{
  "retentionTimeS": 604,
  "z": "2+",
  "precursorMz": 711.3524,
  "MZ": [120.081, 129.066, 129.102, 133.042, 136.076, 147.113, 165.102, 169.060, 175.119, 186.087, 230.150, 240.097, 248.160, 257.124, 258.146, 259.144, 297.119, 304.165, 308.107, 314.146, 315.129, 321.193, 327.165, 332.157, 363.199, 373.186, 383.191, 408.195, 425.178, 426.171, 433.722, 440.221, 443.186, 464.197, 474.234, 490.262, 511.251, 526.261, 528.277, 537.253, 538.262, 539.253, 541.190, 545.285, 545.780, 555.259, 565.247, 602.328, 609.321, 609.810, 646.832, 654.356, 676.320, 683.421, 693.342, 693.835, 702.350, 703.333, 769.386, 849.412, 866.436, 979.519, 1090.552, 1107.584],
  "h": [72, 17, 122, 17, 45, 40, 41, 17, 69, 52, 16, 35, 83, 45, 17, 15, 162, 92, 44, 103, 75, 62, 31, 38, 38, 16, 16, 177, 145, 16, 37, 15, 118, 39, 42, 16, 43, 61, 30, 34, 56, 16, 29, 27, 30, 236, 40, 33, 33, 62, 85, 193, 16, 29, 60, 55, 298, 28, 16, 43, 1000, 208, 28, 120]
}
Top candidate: EGQQLPDKYSTR
Match confidence: 99%
Calculated mass: 1420.6947 Da; Precursor error: -3.1 ppm; Explained intensity: 65%; Backbone bonds with an ion: 9 of 11; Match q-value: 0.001; Protein: STE20-like serine/threonine-protein kinase (SLK, A0A2B4S868); Residues: 604-615
Labelled peaks: 866.436 -> y7 | 702.350 -> precursor-H2O^2 | 979.519 -> y8 | 654.356 -> y5 | 297.119 -> b3-H2O | 425.178 -> b4-H2O | 1107.584 -> y9 | 443.186 -> b4 | 314.146 -> internal-GQQ | 646.832 -> y11^2 | 315.129 -> b3 | 175.119 -> y1 | 609.810 -> y10-NH3^2 | 526.261 -> y4 | 538.262 -> b5-H2O | 186.087 -> internal-GQ | 257.124 -> internal-QQ | 136.076 -> immonium Y | 849.412 -> y7-NH3 | 363.199 -> y3 | 433.722 -> y7^2 | 609.321 -> y10-H2O^2 | 545.780 -> y9-NH3^2 | 1090.552 -> y9-NH3 | 545.285 -> y9-H2O^2 | 169.060 -> b2-H2O | 769.386 -> y6 | 490.262 -> y8^2

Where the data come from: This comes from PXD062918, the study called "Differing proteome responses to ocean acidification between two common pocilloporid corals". Species: Stylophora pistillata. Conditions of this sample: material: whole body tissue; treatment: seawater pCO2 ~940 ppm; time: 62 days; medium: seawater at 28 C; method: Q Exactive HF, label-free. Proteolysis: trypsin. Frag. method: HCD.